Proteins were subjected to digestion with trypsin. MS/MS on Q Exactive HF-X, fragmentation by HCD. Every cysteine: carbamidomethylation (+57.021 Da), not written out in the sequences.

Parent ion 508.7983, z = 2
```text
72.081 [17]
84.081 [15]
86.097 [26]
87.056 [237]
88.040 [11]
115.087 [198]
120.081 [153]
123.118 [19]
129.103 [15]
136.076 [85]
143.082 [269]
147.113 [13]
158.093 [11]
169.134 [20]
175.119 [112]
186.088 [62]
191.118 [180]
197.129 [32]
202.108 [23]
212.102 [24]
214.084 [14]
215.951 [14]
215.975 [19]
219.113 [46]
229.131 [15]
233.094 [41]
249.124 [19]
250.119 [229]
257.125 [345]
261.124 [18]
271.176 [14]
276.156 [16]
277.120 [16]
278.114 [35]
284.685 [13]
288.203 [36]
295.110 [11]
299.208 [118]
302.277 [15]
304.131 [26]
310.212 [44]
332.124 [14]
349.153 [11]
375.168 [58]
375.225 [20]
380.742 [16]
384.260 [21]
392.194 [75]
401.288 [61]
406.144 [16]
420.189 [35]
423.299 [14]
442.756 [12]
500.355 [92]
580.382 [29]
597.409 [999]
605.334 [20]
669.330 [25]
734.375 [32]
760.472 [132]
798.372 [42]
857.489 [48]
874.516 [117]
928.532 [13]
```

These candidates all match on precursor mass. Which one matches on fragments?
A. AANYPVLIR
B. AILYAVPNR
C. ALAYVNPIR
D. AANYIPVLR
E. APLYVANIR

(A)
Matching the b and y ions to the spectrum gives 12 for A, 1 for B, 2 for C, 10 for D and 2 for E.

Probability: 99%
Assignments: y1 (175.119) | y2 (288.203) | y3 (401.288) | y4 (500.355) | y5 (597.409) | y5++ (299.208) | y6 (760.472) | y6++ (380.742) | y7 (874.516) | b2 (143.082) | b3 (257.125) | b4 (420.189) | y1-NH3 (158.093) | y2-NH3 (271.176) | y3-NH3 (384.260) | y5-NH3 (580.382) | y7-NH3 (857.489) | y8-NH3 (928.532) | a2 (115.087) | a3 (229.131) | a4 (392.194) | internal-PV-CO (169.134) | internal-AN (186.088) | internal-PV (197.129) | internal-NY-CO (250.119) | internal-YP (261.124) | internal-NY (278.114) | internal-PVL (310.212) | internal-ANY (349.153) | internal-NYP (375.168) | internal-PVLI (423.299) | V immonium (72.081) | L/I immonium (86.097) | N immonium (87.056) | Y immonium (136.076)